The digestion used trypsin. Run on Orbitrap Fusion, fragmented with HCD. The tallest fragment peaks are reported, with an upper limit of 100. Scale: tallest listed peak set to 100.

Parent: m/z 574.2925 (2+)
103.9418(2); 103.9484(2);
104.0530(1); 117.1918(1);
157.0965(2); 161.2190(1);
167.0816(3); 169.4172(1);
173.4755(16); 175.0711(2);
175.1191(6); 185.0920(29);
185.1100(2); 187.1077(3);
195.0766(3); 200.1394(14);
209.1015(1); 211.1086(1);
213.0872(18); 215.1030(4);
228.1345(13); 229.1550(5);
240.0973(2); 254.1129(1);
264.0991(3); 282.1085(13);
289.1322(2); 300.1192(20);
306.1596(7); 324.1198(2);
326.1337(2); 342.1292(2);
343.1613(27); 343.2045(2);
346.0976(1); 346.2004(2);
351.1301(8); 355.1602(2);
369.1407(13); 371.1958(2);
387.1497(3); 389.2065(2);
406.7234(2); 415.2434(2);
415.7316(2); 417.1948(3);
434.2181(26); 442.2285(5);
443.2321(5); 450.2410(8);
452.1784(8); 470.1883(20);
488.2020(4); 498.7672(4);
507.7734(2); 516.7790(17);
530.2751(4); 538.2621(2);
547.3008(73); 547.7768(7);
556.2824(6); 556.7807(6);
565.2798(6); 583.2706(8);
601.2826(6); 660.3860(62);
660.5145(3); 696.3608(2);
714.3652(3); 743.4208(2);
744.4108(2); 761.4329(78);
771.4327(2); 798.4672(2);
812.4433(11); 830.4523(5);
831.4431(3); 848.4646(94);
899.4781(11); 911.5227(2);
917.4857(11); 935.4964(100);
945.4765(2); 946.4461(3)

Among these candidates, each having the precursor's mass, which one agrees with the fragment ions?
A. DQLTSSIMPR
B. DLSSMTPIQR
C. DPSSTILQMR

Best fit: C
Matched b and y ions by option: 2 for A, 2 for B and 15 for C.

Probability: 0.99
Annotation: immonium M = 104.0530, internal SS = 175.0711, y1 = 175.1191, a2 = 185.0920, b2-18 = 195.0766, b2 = 213.0872, b3-18 = 282.1085, y2-17 = 289.1322, b3 = 300.1192, y2 = 306.1596, b4-18 = 369.1407, b4 = 387.1497, y7-18(2+) = 415.7316, y3-17 = 417.1948, y3 = 434.2181, b5-18 = 470.1883, b5 = 488.2020, y9-18(2+) = 507.7734, y9(2+) = 516.7790, y4-17 = 530.2751, y4 = 547.3008, b6-18 = 583.2706, b6 = 601.2826, y5 = 660.3860, b7-18 = 696.3608, b7 = 714.3652, y6-18 = 743.4208, y6-17 = 744.4108, y6 = 761.4329, y7-18 = 830.4523, y7-17 = 831.4431, y7 = 848.4646, y8-18 = 917.4857, y8 = 935.4964